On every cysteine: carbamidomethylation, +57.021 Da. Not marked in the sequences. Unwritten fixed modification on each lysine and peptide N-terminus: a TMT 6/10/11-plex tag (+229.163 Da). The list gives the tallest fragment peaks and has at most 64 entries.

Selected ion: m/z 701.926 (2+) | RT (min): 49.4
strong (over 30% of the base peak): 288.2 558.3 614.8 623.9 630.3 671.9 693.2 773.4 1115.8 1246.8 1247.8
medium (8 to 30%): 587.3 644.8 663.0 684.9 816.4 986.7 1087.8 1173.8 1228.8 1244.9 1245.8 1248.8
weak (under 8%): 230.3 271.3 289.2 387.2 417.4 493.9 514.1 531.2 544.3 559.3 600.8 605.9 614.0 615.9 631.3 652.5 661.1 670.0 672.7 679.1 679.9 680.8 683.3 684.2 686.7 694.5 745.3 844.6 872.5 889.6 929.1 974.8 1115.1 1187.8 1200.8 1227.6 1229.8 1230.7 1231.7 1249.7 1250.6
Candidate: KGEVNELR
Assignment confidence: 0.99
Molecular formula: C55[13C]8H109N15[15N]2O18
Explained intensity: 56%
Bond coverage: 7 of 7
Residues whose order the peaks leave open: none
Fragment assignments:
271.3  y2-NH3
288.2  y2
417.4  y3
558.3  b6++
587.3  b1
614.8  b7++
630.3  y5
631.3  y5 isotope
644.8  b2
693.2  precursor-H2O++
773.4  b3
816.4  y7
844.6  a4
872.5  b4
986.7  b5
1087.8  a6
1115.8  b6
1200.8  a7
1228.8  b7
1229.8  b7 isotope

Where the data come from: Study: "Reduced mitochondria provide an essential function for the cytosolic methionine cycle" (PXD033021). The sample was obtained from Paratrimastix pyriformis. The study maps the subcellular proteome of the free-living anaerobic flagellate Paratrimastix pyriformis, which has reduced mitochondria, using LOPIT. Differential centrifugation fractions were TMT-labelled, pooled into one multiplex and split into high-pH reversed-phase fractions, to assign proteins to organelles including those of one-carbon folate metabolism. Sample details: material: cells; tmt channels: differential centrifugation subcellular fractions (LOPIT). Protease used: trypsin. Peptides were fragmented with CID and the spectra were recorded on Orbitrap Fusion. The fragment scans are low resolution (about ±0.5 m/z).